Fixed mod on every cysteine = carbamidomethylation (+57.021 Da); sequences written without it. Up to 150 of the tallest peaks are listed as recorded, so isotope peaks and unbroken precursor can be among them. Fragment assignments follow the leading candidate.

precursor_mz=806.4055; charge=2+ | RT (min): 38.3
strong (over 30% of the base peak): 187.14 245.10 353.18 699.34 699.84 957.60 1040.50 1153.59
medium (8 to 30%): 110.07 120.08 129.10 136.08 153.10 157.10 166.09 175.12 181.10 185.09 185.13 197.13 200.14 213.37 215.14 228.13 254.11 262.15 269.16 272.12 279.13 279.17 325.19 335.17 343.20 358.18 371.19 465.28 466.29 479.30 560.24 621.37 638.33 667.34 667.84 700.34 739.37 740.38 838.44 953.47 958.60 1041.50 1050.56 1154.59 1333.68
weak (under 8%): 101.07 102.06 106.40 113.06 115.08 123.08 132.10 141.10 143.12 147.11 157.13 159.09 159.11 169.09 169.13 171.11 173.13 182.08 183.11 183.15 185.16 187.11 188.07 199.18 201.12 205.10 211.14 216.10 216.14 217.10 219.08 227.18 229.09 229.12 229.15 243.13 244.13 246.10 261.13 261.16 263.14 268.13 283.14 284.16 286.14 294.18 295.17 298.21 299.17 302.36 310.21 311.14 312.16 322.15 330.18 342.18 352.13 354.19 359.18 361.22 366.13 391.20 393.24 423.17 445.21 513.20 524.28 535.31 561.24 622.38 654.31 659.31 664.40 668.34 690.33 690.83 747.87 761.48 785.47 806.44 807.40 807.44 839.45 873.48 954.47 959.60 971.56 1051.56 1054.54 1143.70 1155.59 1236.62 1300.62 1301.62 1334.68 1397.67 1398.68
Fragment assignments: 175.12 y1, 262.15 y2, 361.22 y3, 524.28 y4, 638.33 y5, 739.37 y6, 838.44 y7, 953.47 y8, 1040.50 y9, 1153.59 y10, 1300.62 y11, 1397.67 y12, 699.34 y12^2+, 215.14 b2, 1236.62 y11-CH4SO, 1333.68 y12-CH4SO, 667.34 y12-CH4SO^2+, 690.33 y12-H2O^2+, 197.13 b2-H2O, 294.18 b3-H2O, 187.14 a2, 358.18 internal LPM[Oxidation], 445.21 internal PM[Oxidation]LS, 560.24 internal PM[Oxidation]LSD, 659.31 internal PM[Oxidation]LSDV, 136.08 immonium Y, 216.14 b2 isotope, 359.18 internal LPM[Oxidation] isotope, 561.24 internal PM[Oxidation]LSD isotope, 667.84 y12-CH4SO^2+ isotope, 668.34 y12-CH4SO^2+ 2nd isotope, 690.83 y12-H2O^2+ isotope, 699.84 y12^2+ isotope, 700.34 y12^2+ 2nd isotope, 740.38 y6 isotope, 839.45 y7 isotope, 954.47 y8 isotope, 1041.50 y9 isotope, 1154.59 y10 isotope, 1155.59 y10 2nd isotope, 1301.62 y11 isotope, 1334.68 y12-CH4SO isotope, 1398.68 y12 isotope
Putative peptide: TLPM[Oxidation]LSDVTNYVSR, 0.99
Error: -0.6 ppm | Share of listed intensity explained: 44% | From protein: Small ribosomal subunit protein uS2 (rpsB, Q5ZUS8) | Location: 46-59 | Organism: Legionella pneumophila | Order not shown by the fragments: T1-L2

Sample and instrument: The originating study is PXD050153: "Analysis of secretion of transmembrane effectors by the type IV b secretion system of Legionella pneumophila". Organism(s): Legionella pneumophila. The peptides come from proteins digested with trypsin. Instrument and fragmentation method: Q Exactive, HCD.